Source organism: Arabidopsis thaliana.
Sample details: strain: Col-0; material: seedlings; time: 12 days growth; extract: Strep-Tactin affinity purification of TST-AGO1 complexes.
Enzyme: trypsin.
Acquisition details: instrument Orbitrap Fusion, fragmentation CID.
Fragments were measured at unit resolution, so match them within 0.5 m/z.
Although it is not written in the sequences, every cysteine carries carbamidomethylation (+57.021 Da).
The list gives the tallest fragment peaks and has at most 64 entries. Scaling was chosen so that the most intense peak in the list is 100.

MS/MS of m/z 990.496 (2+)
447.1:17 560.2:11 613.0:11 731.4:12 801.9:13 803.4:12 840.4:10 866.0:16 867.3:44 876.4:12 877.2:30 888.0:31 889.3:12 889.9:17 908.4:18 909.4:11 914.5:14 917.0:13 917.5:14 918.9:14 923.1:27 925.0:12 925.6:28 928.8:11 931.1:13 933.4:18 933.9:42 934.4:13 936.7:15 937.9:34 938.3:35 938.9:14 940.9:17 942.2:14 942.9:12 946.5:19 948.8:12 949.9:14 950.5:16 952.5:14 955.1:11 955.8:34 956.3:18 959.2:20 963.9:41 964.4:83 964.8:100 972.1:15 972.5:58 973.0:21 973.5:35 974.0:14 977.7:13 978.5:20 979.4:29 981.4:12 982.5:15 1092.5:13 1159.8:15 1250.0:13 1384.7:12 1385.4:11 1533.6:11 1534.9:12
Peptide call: VFKLQDSEESIEKPTTE (confidence 90%)
Monoisotopic mass: 1978.9735 Da; Matched intensity: 8%; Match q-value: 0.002; Stretches of unproven order: V1-F2, L4-D6, S7-K13, P14-E17
Peak labels: 447.1 is y4, 803.4 is y14^2, 867.3 is y15^2, 731.4 is b6, 1533.6 is b13, 981.4 is p-H2O^2